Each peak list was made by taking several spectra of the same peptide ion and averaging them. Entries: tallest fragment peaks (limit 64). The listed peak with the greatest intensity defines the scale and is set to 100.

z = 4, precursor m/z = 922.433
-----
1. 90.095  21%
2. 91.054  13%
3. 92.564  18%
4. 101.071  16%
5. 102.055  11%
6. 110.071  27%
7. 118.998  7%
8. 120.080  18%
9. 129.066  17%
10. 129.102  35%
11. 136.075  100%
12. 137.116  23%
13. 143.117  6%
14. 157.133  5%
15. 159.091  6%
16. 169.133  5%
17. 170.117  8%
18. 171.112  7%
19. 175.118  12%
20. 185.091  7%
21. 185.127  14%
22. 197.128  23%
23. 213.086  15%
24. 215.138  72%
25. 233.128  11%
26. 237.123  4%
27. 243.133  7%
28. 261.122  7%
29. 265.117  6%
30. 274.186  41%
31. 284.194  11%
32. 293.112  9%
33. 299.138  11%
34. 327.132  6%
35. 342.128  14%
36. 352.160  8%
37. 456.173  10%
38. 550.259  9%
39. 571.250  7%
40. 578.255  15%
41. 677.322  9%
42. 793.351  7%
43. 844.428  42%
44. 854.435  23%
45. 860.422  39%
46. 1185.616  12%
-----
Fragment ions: 175.118 y1 +R, 274.186 y2 +V, 213.086 b2 +PD, 342.128 b3 +E, 578.255 b5 +VH, 677.322 b6 +V, 185.091 a2, 550.259 a5, 352.160 int. HVD, 456.173 int. YYE, 101.071 immonium Q, 102.055 immonium E, 110.071 immonium H, 120.080 immonium F, 136.075 immonium Y
Interpretation: PDEVHVDPYLCTYYYEIN(+0.98)N(+0.98)QKPPFN(+0.98)DVRVR
How sure: 0.60
Other candidates: something else 0.40

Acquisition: The specimen is from Escherichia coli. The technique used to fragment the peptides was HCD.